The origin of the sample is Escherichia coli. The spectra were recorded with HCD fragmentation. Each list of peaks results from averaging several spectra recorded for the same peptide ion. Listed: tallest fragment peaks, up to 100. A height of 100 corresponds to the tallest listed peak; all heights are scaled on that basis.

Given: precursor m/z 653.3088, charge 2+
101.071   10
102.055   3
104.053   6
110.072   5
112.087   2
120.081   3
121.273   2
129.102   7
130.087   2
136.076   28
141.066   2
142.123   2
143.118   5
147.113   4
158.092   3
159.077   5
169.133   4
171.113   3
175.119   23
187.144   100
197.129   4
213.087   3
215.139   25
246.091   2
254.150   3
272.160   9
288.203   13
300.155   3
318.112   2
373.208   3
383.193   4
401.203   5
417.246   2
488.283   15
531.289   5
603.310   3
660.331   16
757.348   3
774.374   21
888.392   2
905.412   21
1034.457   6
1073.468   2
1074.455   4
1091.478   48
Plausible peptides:
- TLGEMNGDAELR (confidence 99%)
Theoretical neutral mass: 1304.6031 Da | Order taken from the database: T1-L2
Identified fragments: {"immonium E": 102.06, "immonium M": 104.05, "immonium R-17": 112.09, "internal LG-28": 143.12, "y1-17": 158.09, "internal LG": 171.11, "y1": 175.12, "a2": 187.14, "b2-18": 197.13, "b2": 215.14, "internal MN": 246.09, "b3-18": 254.15, "b3": 272.16, "y2": 288.20, "internal LGE": 300.16, "internal GEM": 318.11, "a4": 373.21, "b4-18": 383.19, "b4": 401.20, "y3": 417.25, "y4": 488.28, "y5": 603.31, "y6": 660.33, "y7-17": 757.35, "y7": 774.37, "y8-17": 888.39, "y8": 905.41, "y9": 1034.46, "y10-18": 1073.47, "y10-17": 1074.46, "y10": 1091.48}